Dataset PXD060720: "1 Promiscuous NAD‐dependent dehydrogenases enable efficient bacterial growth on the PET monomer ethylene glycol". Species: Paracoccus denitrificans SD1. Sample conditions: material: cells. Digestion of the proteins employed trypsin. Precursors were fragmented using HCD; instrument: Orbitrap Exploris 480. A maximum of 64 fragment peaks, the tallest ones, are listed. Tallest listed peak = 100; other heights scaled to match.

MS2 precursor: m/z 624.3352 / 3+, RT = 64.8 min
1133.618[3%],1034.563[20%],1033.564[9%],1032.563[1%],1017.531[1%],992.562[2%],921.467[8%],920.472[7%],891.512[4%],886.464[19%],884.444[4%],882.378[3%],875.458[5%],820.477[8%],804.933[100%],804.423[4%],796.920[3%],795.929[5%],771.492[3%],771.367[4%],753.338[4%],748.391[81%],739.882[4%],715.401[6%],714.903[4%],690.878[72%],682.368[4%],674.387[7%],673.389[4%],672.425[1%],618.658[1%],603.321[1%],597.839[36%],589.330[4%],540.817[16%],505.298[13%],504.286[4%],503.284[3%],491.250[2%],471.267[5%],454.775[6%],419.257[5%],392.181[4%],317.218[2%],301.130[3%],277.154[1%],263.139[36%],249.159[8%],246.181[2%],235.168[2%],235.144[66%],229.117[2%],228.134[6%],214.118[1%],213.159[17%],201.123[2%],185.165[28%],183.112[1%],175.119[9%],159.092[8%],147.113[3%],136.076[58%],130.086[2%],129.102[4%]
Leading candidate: VYLDWNATAPLRPQAR (almost certain)
Formula: C85H131N25O23
Bonds covered: 11 of 15
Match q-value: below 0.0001
Species: Paracoccus denitrificans
Neutral mass: 1869.984 Da
Order not shown by the fragments: P10-R12, P13-A15
Interpreted peaks: 804.933: y14++ | 748.391: y13++ | 690.878: y12++ | 235.144: a2 | 136.076: imm(Y) | 263.139: b2 | 597.839: y11++ | 886.464: y15++ | 540.817: y10++ | 505.298: y9++ | 175.119: y1 | 249.159: internal YL-CO | 159.092: imm(W) | 820.477: y7-NH3 | 454.775: y8++ | 471.267: y4 | 795.929: y14-H2O++ | 419.257: y7++ | 392.181: internal YLD | 804.423: b14-H2O++ | 739.882: y13-NH3++ | 891.512: y8-NH3 | 682.368: y12-NH3++ | 589.330: y11-NH3++ | 301.130: internal WN | 491.250: b4 | 201.123: internal LD-CO | 229.117: internal LD | 992.562: y9-NH3 | 277.154: internal YL | 618.658: prec-NH3+++